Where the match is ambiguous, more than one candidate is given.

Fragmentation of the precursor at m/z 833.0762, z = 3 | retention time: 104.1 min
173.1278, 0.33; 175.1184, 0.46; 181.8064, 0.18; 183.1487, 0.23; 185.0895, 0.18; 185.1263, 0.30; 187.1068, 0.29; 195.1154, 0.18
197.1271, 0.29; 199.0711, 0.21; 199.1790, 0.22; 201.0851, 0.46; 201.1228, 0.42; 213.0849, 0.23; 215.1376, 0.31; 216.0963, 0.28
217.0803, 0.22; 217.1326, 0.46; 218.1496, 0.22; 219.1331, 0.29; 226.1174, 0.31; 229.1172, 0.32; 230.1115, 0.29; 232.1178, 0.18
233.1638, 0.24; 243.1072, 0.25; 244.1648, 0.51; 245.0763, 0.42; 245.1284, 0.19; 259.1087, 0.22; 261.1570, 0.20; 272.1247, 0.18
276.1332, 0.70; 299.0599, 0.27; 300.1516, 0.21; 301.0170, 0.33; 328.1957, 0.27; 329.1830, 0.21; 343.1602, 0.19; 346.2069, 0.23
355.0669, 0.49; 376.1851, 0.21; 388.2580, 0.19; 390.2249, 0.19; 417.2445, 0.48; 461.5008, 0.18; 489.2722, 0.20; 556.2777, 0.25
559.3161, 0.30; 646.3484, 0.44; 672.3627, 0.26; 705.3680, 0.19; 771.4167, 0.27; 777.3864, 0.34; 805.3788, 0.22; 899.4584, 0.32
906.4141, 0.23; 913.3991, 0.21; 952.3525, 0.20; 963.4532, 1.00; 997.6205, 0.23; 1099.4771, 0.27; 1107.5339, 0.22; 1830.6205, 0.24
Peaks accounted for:
201.1228: y2-NH3
216.0963: internal GGT
218.1496: y2
230.1115: internal SAA
259.1087: b2-NH3
276.1332: b2
300.1516: internal EIG
328.1957: y3-H2O
329.1830: y3-NH3
346.2069: y3
376.1851: internal FLD
417.2445: y4
489.2722: internal LFLD
559.3161: y6
646.3484: y7
777.3864: y8
899.4584: b9-H2O
963.4532: y10
Shortlist:
- FQLAEGGTLFLDEIGEMSAAAQAK 0.90
Modified residues: none | Formula: C110H173N27O37S | Precursor error: -5.5 ppm | Bond coverage: 8 of 23 | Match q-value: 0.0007 | From protein: Sigma-54 dependent DNA-binding response regulator (NITMOv2_0987, A0A0K2G992) | Stretches of unproven order: F1-Q2, L3-I14, G15-E16, A23-K24

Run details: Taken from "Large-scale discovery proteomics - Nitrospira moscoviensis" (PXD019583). Sample from Nitrospira moscoviensis. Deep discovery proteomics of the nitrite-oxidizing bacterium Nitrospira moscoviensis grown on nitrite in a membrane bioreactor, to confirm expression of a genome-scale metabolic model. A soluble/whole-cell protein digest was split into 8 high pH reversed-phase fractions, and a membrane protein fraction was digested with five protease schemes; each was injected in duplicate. The protein sample was treated with trypsin for digestion. The peptides were measured on Q Exactive.